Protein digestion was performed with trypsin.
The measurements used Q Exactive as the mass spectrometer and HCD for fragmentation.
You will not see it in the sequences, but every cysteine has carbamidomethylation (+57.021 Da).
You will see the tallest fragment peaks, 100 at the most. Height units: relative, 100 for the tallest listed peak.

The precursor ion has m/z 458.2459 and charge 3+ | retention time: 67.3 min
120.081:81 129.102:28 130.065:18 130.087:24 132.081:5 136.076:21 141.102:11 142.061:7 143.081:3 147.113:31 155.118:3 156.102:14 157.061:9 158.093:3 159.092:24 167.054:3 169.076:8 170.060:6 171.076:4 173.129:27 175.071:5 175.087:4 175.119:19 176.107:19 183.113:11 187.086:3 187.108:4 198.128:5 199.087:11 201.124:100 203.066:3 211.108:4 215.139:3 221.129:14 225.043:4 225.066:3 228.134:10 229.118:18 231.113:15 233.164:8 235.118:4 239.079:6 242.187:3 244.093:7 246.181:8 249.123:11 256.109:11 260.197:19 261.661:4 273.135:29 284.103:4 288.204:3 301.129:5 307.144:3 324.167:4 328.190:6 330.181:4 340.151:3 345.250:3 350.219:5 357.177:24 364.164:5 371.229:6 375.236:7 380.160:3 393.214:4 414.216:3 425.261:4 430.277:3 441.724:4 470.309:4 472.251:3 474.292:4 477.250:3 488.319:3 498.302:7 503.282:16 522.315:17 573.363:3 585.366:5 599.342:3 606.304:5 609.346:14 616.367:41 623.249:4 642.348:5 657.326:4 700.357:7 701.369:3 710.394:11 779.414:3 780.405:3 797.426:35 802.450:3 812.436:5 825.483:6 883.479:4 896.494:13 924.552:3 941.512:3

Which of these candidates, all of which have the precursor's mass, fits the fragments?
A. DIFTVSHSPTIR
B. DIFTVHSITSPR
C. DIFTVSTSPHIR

C. Matched b and y ion counts: 6 for A, 4 for B and 10 for C.

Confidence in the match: firm
Annotation: 175.119 y(1), 288.204 y(2), 425.261 y(3), 522.315 y(4), 261.661 y(4)++, 609.346 y(5), 710.394 y(6), 797.426 y(7), 896.494 y(8), 229.118 b(2), 158.093 y(1)-NH3, 779.414 y(7)-H2O, 780.405 y(7)-NH3, 211.108 b(2)-H2O, 201.124 a(2), 120.081 F immonium